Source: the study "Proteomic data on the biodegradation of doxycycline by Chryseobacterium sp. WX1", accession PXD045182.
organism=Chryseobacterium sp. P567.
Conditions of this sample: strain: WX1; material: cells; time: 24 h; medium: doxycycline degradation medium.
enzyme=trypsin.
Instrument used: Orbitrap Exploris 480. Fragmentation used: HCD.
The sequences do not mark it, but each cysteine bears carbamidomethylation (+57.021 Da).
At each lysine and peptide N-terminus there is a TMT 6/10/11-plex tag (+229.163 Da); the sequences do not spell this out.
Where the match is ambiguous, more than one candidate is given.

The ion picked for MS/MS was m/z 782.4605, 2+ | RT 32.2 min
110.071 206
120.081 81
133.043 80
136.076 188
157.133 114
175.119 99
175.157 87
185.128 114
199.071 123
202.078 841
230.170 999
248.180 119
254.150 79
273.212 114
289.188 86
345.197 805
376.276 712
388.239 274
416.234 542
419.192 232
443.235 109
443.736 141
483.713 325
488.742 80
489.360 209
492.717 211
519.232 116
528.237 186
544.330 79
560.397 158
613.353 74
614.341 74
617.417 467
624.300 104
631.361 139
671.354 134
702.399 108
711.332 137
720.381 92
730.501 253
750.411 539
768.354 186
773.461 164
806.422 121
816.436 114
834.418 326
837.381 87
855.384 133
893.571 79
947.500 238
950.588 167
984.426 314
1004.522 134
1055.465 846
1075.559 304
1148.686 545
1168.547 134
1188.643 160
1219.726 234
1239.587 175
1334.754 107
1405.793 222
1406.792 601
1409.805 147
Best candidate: DAPTGYIGAIK [very strong, 99%]
Modifications: only the fixed ones | Formula: C66[13C]8H120N14[15N]2O20 | Monoisotopic mass: 1562.9074 Da | Precursor error: -0.6 ppm | Bonds covered: 9 of 10 | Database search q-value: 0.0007 | Residues the ladder does not order: P3-T4
Peak assignments: imm(Y) 136.076, internal AI-CO 157.133, internal AI 185.128, whole tag 230.170, b1 345.197, y1 376.276, a2 388.239, b2 416.234, internal PTGY 419.192, y2 489.360, y3 560.397, y4 617.417, b5 671.354, y5 730.501, prec-H2O++ 773.461, a6 806.422, b6 834.418, y6 893.571, b7 947.500, y7 950.588, b8 1004.522, b9 1075.559, y9 1148.686, b10 1188.643, y10 1219.726